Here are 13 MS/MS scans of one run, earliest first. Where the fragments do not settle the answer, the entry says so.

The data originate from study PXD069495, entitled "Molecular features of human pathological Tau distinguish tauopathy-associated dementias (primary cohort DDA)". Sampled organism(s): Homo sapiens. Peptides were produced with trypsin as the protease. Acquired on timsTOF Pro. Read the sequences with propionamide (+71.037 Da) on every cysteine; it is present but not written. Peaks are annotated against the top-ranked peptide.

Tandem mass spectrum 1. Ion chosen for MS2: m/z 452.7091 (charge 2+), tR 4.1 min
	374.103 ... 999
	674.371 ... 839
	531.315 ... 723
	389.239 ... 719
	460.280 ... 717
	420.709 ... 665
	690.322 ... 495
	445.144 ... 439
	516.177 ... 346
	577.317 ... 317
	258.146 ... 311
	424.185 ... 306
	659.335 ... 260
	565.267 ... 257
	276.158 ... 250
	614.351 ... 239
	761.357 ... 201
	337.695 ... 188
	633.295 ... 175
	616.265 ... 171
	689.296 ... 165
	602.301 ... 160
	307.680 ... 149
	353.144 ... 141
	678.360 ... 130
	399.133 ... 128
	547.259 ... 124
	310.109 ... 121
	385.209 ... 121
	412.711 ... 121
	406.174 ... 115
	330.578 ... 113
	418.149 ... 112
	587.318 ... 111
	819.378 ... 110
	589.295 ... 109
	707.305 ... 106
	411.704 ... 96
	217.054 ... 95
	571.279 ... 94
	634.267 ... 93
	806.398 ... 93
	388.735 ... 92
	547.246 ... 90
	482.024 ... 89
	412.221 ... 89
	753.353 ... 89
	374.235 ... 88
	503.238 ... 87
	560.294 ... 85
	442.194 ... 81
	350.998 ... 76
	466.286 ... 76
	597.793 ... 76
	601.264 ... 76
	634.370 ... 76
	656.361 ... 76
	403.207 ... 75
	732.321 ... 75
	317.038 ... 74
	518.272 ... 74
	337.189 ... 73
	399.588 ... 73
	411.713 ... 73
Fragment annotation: 276.158 y2; 389.239 y3; 460.280 y4; 531.315 y5; 678.360 y6; 374.103 b3; 445.144 b4; 516.177 b5; 258.146 y2-H2O; 614.351 y6-CH4SO; 565.267 b6-CH4SO; 420.709 parent-CH4SO(2+); 385.209 internal-AALE; 403.207 internal-M[Oxidation]AAL
Ranked matches:
* [Glu->pyro-Glu]-EDM[Oxidation]AALEK | 0.70
Neutral mass: 903.404 Da

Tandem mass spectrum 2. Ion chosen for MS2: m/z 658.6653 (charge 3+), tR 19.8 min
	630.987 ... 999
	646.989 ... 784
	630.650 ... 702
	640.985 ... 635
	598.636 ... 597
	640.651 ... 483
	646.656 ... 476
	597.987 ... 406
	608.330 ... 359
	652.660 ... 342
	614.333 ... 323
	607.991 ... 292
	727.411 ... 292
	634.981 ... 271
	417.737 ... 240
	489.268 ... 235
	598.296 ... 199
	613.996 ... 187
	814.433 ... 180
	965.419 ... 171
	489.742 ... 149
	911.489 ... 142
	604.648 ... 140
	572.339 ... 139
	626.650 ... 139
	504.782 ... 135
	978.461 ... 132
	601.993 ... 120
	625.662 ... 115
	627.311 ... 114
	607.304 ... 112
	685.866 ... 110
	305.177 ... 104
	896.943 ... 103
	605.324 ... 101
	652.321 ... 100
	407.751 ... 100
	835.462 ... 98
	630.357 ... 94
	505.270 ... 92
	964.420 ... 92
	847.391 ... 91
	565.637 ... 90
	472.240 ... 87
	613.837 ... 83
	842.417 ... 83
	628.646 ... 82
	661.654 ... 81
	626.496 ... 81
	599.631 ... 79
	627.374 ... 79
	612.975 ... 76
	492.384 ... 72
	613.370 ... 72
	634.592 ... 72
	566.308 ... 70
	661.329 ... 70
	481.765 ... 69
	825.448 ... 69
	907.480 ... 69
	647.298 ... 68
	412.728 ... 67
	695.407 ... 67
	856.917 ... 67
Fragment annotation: 630.357 y5; 727.411 y6; 814.433 y7; 911.489 y8; 504.782 y9(2+); 661.329 b5; 964.420 b7; 652.321 parent-NH3(3+); 652.660 parent-NH3(3+) iso1; 965.419 b7 iso1
Ranked matches:
* KFQEQECPPSPEPTRK with an M+2 precursor | 0.75
Neutral mass: 1972.974 Da (M+2 peak)

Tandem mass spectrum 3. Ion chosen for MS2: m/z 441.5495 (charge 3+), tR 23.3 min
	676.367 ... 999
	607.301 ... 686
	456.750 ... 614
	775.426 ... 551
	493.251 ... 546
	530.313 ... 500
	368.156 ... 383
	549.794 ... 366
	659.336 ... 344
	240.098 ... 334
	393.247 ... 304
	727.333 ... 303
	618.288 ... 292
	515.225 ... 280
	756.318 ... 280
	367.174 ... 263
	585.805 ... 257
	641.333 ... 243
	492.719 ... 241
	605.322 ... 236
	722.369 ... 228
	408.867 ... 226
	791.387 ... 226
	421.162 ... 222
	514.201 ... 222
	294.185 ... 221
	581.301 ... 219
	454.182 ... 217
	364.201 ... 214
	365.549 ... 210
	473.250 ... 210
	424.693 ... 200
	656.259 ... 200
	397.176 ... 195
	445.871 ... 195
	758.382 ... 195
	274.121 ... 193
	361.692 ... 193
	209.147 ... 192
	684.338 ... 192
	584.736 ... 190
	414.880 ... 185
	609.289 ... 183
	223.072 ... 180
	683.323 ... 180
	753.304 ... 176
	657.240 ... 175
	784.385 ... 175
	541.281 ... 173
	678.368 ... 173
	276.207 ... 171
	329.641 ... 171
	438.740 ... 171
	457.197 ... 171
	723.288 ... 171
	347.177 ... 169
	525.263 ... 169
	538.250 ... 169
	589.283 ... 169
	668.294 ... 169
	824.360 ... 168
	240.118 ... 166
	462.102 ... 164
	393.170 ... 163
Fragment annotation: 294.185 y2; 393.247 y3; 530.313 y4; 791.387 y6; 515.225 b8(2+); 589.283 y9-NH3(2+); 240.098 b2-NH3; 367.174 b3-H2O; 368.156 b3-NH3
Ranked matches:
* QQQFNM[Oxidation]HVFK | 0.45
Neutral mass: 1321.627 Da

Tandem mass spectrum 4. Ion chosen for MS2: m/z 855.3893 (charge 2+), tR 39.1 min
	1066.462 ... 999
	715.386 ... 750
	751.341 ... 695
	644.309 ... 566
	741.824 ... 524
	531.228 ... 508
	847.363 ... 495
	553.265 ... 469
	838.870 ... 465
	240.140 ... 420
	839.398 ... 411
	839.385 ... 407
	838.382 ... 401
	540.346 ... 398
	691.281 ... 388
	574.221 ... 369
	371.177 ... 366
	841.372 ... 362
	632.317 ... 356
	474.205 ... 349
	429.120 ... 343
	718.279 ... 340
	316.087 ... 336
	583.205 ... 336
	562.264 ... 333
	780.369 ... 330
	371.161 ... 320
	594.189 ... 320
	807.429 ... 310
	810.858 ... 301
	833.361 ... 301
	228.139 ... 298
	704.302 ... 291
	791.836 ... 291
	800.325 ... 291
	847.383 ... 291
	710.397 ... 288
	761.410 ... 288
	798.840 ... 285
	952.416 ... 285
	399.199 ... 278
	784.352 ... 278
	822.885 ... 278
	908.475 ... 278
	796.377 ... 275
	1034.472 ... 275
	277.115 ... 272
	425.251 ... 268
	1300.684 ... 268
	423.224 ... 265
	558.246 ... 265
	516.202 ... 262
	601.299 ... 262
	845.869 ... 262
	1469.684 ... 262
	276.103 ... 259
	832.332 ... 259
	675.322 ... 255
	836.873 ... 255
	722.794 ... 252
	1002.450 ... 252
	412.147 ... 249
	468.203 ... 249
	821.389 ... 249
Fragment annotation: 751.341 y7; 838.382 y8; 952.416 y9; 1066.462 y10; 741.824 y14(2+); 798.840 y15(2+); 228.139 b2; 474.205 b4; 531.228 b5; 644.309 b6; 468.203 y9-NH3(2+); 399.199 internal-GINN; 839.385 y8 iso1
Ranked matches:
* INMN[Deamidated]GINNSSGM[Oxidation]VDAR | 0.80
Neutral mass: 1708.764 Da

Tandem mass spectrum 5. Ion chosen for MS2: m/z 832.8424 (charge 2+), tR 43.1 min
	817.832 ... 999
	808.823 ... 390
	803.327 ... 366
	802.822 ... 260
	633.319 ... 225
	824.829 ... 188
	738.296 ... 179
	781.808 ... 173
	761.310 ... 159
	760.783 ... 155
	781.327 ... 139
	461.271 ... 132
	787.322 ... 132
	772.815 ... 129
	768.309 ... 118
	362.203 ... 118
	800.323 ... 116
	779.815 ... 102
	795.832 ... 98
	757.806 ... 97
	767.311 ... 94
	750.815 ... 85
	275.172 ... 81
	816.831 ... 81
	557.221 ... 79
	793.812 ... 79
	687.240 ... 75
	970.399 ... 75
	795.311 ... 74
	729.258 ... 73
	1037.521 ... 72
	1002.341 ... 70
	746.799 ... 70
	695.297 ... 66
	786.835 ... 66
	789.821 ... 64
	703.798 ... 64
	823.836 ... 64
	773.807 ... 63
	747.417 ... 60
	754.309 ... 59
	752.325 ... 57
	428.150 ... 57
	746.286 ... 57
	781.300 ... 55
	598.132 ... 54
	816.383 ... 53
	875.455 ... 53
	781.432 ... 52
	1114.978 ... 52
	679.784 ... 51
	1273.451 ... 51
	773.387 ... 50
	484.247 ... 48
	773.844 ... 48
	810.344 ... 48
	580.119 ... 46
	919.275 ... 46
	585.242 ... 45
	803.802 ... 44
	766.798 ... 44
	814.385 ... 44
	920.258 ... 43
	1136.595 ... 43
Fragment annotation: 275.172 y2; 362.203 y3; 461.271 y4; 633.319 y6; 1037.521 y9; 1136.595 y10; 919.275 b8; 823.836 parent-H2O(2+)
Ranked matches:
* SGDSEVYQLGDVSQK plus an iron(III) ion in place of three protons (+52.911 Da), site not determined | 0.40
Neutral mass: 1663.670 Da

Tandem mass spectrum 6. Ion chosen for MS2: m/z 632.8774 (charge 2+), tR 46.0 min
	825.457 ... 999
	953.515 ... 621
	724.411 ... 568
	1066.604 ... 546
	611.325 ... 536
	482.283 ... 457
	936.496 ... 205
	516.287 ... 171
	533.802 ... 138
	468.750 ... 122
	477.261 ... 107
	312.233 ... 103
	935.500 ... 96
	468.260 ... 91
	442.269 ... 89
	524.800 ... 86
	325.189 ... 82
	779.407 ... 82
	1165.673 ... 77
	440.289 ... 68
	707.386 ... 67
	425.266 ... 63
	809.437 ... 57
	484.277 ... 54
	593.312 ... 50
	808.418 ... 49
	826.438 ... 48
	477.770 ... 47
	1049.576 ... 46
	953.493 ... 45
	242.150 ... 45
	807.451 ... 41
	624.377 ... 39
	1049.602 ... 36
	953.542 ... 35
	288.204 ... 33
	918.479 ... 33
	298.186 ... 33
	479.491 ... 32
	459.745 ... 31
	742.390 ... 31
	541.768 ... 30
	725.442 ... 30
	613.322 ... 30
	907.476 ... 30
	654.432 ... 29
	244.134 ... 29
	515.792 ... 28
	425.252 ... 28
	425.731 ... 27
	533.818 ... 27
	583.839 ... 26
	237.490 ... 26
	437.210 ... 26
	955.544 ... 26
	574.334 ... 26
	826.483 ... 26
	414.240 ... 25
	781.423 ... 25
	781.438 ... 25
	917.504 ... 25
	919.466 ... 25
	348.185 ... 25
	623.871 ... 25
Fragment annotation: 288.204 y2; 425.266 y3; 482.283 y4; 611.325 y5; 724.411 y6; 825.457 y7; 953.515 y8; 477.261 y8(2+); 1066.604 y9; 533.802 y9(2+); 1165.673 y10; 312.233 b3; 440.289 b4; 593.312 y5-H2O; 707.386 y6-NH3; 807.451 y7-H2O; 935.500 y8-H2O; 936.496 y8-NH3; 468.260 y8-H2O(2+); 468.750 y8-NH3(2+); 1049.576 y9-NH3; 524.800 y9-H2O(2+); 574.334 y10-H2O(2+); 623.871 parent-H2O(2+); 242.150 internal-LQ; 442.269 internal-VLQT
Ranked matches:
* VVLQTLEGHLR | 0.99
Calculated mass: 1263.7299 Da | Intensity explained: 78% | Neutral mass: 1263.740 Da

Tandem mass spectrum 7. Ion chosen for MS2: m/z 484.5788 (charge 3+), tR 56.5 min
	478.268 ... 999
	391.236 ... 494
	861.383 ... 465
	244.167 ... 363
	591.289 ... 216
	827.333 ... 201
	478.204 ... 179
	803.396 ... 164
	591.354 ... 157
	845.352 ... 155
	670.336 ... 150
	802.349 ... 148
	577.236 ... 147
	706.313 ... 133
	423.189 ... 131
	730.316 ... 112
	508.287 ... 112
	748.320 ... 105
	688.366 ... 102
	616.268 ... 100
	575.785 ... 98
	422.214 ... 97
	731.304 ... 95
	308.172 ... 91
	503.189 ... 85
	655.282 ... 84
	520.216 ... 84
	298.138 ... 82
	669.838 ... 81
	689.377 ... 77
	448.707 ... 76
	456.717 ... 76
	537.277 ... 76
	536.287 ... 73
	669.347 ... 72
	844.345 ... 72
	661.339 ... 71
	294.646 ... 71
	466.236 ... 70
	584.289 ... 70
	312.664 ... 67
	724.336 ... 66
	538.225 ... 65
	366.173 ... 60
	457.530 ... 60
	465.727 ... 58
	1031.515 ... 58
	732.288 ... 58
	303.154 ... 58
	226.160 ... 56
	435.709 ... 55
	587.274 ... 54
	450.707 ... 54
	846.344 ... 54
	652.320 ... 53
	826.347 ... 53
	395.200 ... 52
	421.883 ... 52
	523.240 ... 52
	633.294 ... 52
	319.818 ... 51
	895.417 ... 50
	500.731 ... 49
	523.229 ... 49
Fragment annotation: 244.167 y2; 391.236 y3; 478.268 y4; 591.354 y5; 584.289 y10(2+); 669.347 y12(2+); 422.214 b4; 861.383 b8; 688.366 y6-NH3; 803.396 y7-NH3; 575.785 y10-NH3(2+); 730.316 b7-NH3; 844.345 b8-NH3; 308.172 internal-GIH
Ranked matches:
* NGIHD[Dehydrated]LDNISFPK | 0.45
* NGIHDLD[Dehydrated]NISFPK | 0.40
These differ only in where the modification sits.
Neutral mass: 1450.715 Da

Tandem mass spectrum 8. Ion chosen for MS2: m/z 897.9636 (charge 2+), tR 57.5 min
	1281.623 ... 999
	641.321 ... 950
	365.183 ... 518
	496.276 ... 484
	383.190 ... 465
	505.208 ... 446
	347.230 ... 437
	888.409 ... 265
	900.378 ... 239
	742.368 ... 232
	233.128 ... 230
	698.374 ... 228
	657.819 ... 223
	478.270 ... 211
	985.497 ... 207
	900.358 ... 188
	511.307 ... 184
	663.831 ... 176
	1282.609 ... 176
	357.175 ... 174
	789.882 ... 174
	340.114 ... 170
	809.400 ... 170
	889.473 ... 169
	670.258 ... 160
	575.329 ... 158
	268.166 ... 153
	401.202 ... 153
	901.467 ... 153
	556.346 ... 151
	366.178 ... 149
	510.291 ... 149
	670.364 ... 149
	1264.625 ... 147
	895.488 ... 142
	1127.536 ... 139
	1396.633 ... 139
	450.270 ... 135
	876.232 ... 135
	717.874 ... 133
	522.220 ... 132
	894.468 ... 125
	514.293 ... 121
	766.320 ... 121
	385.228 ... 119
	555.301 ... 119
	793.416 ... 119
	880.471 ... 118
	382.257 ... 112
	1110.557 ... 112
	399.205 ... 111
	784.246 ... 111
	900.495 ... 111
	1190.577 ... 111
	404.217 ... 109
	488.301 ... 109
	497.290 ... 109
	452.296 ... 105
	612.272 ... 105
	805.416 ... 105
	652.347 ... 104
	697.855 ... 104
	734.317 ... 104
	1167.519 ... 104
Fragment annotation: none made
Ranked matches: unidentified
Neutral mass: 1793.913 Da

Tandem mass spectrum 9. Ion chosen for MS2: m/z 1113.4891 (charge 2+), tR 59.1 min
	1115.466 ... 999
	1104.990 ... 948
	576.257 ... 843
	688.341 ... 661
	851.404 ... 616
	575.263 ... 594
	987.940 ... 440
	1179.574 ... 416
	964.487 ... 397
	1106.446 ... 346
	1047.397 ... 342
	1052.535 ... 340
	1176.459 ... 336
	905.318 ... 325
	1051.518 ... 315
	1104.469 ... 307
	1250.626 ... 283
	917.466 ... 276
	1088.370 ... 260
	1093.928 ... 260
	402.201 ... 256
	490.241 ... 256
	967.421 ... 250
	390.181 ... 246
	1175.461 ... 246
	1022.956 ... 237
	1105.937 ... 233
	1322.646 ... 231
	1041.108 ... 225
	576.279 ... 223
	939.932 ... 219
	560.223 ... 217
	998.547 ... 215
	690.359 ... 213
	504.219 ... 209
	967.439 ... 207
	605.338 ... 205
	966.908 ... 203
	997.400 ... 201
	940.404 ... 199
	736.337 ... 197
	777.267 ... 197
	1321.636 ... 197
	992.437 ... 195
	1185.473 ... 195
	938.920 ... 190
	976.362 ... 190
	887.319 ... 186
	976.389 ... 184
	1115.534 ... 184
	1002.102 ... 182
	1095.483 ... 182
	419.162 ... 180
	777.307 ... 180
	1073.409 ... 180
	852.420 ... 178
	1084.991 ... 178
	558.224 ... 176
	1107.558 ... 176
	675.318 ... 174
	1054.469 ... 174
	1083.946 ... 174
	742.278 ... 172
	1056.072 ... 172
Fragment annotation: 390.181 y3; 504.219 y4; 575.263 y5; 688.341 y6; 851.404 y7; 964.487 y8; 1051.518 y9; 1179.574 y10; 1250.626 y11; 1321.636 y12; 938.920 y19(2+); 967.439 y20(2+); 419.162 b4; 777.267 b8; 905.318 b10; 976.362 b11; 1047.397 b12; 1175.461 b13; 1022.956 b21(2+); 558.224 y5-NH3; 887.319 b10-H2O; 1104.469 parent-H2O(2+); 1104.990 parent-NH3(2+); 1176.459 b13 iso1; 1322.646 y12 iso1
Ranked matches:
* YEGS[Dehydrated]GEDGGAAAQSLYIANHAY | 0.30
* YEGSGED[Dehydrated]GGAAAQSLYIANHAY | 0.25
* YEGSGE[Dehydrated]DGGAAAQSLYIANHAY | 0.20
* YE[Dehydrated]GSGEDGGAAAQSLYIANHAY | 0.10
These differ only in where the modification sits.
Neutral mass: 2224.964 Da

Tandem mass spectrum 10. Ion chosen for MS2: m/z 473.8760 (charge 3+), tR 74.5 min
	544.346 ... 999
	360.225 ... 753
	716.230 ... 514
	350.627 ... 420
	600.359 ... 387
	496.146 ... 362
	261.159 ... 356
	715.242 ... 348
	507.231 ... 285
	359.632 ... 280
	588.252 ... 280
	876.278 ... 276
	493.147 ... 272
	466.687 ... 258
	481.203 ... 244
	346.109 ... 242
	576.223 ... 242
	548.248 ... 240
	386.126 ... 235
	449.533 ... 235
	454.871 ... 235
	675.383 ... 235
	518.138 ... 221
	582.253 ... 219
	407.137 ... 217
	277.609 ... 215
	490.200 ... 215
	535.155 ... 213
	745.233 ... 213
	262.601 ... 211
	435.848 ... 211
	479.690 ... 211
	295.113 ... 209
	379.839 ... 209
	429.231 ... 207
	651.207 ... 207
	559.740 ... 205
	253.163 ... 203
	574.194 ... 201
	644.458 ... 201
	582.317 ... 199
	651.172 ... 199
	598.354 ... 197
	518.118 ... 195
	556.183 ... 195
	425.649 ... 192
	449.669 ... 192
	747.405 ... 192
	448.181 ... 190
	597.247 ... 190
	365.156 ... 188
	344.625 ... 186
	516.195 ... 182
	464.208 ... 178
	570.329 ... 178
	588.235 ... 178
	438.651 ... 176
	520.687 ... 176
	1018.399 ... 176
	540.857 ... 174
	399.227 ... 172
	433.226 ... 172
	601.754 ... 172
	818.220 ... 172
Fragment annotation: 261.159 y2; 360.225 y3; 544.346 y5; 675.383 y6; 745.233 b6; 876.278 b7; 588.235 y10-NH3(2+)
Ranked matches:
* NLVDSYMAIVNK with an iron(III) ion in place of three protons (+52.911 Da); the site is not settled | 0.30
Neutral mass: 1418.606 Da

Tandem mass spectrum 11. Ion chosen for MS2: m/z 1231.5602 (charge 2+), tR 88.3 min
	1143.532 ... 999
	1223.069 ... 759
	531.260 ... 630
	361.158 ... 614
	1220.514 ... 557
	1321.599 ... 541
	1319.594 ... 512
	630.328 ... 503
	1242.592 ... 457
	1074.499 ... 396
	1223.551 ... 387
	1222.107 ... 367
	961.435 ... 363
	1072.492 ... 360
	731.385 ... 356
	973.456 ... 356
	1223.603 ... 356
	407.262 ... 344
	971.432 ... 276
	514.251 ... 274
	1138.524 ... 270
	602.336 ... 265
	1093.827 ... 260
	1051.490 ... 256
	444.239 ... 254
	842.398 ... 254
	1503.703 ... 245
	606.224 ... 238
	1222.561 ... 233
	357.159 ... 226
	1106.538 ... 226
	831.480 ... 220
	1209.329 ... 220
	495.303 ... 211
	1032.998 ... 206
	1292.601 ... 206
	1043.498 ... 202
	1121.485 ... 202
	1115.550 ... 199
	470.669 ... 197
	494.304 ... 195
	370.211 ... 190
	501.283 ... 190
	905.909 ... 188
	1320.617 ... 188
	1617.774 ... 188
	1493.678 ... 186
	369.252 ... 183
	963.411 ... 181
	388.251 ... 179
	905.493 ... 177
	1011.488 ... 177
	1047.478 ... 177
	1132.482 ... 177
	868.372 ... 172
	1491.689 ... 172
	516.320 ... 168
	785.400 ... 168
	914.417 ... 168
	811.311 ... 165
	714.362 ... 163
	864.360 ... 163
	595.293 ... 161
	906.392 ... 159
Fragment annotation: 407.262 y3; 494.304 y4; 914.417 y7; 971.432 y8; 1072.492 y9; 1143.532 y10; 1242.592 y11; 1051.490 y20(2+); 1138.524 y21(2+); 361.158 b3; 531.260 b5; 630.328 b6; 731.385 b7; 961.435 b9; 1220.514 b12; 1319.594 b13; 1491.689 b15; 602.336 a6; 1222.561 parent-H2O(2+); 1223.069 parent-NH3(2+)
Ranked matches:
* VSCLGVTDDGMAVATGSW[Dioxidation]DSFLK | 0.85
Calculated mass: 2461.1141 Da | Intensity explained: 45% | Neutral mass: 2461.106 Da

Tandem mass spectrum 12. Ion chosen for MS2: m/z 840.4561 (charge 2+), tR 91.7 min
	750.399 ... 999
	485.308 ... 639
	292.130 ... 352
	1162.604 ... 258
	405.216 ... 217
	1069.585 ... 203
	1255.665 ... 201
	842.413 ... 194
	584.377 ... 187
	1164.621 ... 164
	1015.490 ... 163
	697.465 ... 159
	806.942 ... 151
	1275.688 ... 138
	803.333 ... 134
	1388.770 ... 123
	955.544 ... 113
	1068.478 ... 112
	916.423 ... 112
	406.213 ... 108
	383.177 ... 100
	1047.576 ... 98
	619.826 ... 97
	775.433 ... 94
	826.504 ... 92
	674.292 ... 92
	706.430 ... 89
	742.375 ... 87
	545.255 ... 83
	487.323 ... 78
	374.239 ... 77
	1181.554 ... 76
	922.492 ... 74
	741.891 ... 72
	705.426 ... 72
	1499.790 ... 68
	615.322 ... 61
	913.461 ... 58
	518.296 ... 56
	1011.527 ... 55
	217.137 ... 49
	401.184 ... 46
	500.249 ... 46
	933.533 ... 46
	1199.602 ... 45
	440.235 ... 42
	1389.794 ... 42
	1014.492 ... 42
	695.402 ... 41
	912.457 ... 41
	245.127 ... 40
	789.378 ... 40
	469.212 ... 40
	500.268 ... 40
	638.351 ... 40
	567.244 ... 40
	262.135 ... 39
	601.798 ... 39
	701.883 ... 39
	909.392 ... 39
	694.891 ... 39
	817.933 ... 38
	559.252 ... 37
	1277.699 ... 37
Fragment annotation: 374.239 y3; 487.323 y4; 705.426 y6; 933.533 y8; 1047.576 y9; 1162.604 y10; 1275.688 y11; 638.351 y11(2+); 1388.770 y12; 694.891 y12(2+); 292.130 b2; 405.216 b3; 518.296 b4; 1499.790 y13-NH3; 750.399 y13-NH3(2+); 615.322 b5-H2O
Ranked matches:
* YQILN[Deamidated]NEVFAILNK | 0.95
Calculated mass: 1678.8930 Da | Intensity explained: 37% | Neutral mass: 1678.898 Da

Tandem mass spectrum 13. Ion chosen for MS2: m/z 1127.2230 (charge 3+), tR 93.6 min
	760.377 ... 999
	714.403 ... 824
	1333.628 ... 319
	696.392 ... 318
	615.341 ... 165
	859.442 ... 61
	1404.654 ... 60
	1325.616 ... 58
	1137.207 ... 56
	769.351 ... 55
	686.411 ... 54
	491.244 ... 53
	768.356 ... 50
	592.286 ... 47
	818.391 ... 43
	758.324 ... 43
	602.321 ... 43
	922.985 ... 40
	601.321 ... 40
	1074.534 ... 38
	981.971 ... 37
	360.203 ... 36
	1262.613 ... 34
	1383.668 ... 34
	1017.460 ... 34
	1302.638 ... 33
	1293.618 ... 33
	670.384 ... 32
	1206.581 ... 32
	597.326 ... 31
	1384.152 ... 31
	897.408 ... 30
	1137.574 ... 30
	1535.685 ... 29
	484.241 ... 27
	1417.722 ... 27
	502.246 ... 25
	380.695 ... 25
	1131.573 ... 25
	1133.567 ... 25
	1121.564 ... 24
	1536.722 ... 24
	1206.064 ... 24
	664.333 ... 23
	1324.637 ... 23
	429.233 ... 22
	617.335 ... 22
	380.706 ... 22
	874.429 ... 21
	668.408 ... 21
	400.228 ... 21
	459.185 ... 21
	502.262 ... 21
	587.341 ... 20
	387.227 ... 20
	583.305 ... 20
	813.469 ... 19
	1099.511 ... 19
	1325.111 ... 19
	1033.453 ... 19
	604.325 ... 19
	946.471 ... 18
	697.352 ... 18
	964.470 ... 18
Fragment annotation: 360.203 y3; 491.244 y4; 592.286 y5; 760.377 y7; 380.695 y7(2+); 859.442 y8; 946.471 y9; 1074.534 y10; 1404.654 y13; 1535.685 y14; 768.356 y14(2+); 981.971 y19(2+); 1206.064 y23(2+); 1333.628 y26(2+); 387.227 b4; 502.246 b5; 615.341 b6; 714.403 b7; 1417.722 b14; 1324.637 y26-H2O(2+); 1325.111 y26-NH3(2+); 484.241 b5-H2O; 597.326 b6-H2O; 696.392 b7-H2O; 587.341 a6; 686.411 a7; 1121.564 parent-NH3(3+); 429.233 internal-TDLV; 459.185 internal-N[Deamidated]SQQ; 1325.616 y26-NH3(2+) iso1
Ranked matches:
* ATLTDLVPGTEYGVGISAVMN[Deamidated]SQQSVPATMNAR | 0.75
* ATLTDLVPGTEYGVGISAVMNSQ[Deamidated]QSVPATMNAR | 0.15
These differ only in where the modification sits.
Neutral mass: 3378.647 Da